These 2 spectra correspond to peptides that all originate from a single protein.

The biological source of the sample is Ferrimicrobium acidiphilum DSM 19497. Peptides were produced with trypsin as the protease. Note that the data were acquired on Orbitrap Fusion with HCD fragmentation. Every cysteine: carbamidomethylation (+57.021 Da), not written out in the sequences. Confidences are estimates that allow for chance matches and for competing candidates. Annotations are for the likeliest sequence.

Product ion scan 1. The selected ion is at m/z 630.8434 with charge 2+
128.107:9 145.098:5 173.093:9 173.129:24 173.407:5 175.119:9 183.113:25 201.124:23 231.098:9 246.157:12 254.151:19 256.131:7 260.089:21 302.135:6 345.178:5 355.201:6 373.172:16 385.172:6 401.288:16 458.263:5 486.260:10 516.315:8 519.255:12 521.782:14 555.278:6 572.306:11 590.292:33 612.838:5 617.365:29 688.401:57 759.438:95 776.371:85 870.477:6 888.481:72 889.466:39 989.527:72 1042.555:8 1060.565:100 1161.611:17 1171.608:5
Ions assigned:
mz,ion
1060.565,y(10)
759.438,y(7)
888.481,y(8)
989.527,y(9)
688.401,y(6)
617.365,y(5)
183.113,b(2)-H2O
173.129,a(2)
201.124,b(2)
254.151,b(3)-H2O
1161.611,y(11)
401.288,y(3)
521.782,y(10)-H2O(2+)
572.306,y(11)-H2O(2+)
486.260,y(9)-H2O(2+)
173.093,internal TA
175.119,y(1)
231.098,internal TE
516.315,y(4)
1042.555,y(10)-H2O
355.201,b(4)-H2O
302.135,internal ATE
555.278,b(6)-H2O
870.477,y(8)-H2O
145.098,internal TA-CO
Top candidate: VTATEAATDLLR
P(correct): 0.99
Probably mixed in: SGDLLWAASDAR, charge 2, m/z 631.31; its peaks: y(2) 246.157, b(3) 260.089, b(4) 373.172, y(5) 519.255, y(6) 590.292, y(7) 776.371

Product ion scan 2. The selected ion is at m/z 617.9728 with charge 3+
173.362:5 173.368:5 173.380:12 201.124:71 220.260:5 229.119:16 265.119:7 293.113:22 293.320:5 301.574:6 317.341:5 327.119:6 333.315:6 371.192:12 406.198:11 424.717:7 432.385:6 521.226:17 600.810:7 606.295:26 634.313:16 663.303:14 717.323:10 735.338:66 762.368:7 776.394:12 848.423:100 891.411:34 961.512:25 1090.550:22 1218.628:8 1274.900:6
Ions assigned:
mz,ion
848.423,y(7)
201.124,a(2)
735.338,y(6)
891.411,b(7)
606.295,y(5)
961.512,y(8)
1090.550,y(9)
293.113,internal YE
521.226,b(4)
634.313,b(5)
229.119,b(2)
371.192,internal ELQ
406.198,internal IYE
717.323,y(6)-H2O
265.119,internal YE-CO
600.810,y(10)-H2O(2+)
762.368,b(6)
424.717,y(7)(2+)
Top candidate: DIYELQEILECEAVK
P(correct): 0.99

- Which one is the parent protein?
  HTH-type transcriptional regulator McbR (mcbR3, A0A0D8FU66).

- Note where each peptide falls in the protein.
  VTATEAATDLLR (30-41), DIYELQEILECEAVK (104-118).

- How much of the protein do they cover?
  Sequence coverage is 11% (27 of 246 residues).